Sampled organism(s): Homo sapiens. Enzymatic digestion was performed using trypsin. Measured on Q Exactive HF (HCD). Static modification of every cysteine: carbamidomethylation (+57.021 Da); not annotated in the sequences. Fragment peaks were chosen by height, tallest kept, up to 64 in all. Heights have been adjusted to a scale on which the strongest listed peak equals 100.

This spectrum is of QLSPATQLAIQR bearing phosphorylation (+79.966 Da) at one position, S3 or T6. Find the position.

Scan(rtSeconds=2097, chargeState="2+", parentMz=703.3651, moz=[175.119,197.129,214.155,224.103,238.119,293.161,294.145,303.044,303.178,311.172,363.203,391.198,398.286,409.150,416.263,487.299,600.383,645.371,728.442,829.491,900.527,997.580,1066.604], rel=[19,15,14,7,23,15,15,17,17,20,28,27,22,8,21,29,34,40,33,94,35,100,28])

The modified residue is S3: QLS[Phospho]PATQLAIQR. y7 at 829.491, y8 at 900.527 and y9 at 997.580: consistent with S3, not with T6.

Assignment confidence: 99%
Marked peaks: {"175.119": "y1", "214.155": "a2", "303.178": "y2", "311.172": "b3-H3PO4", "409.150": "b3", "416.263": "y3", "487.299": "y4", "600.383": "y5", "728.442": "y6", "829.491": "y7", "900.527": "y8", "997.580": "y9", "1066.604": "y10-H3PO4"}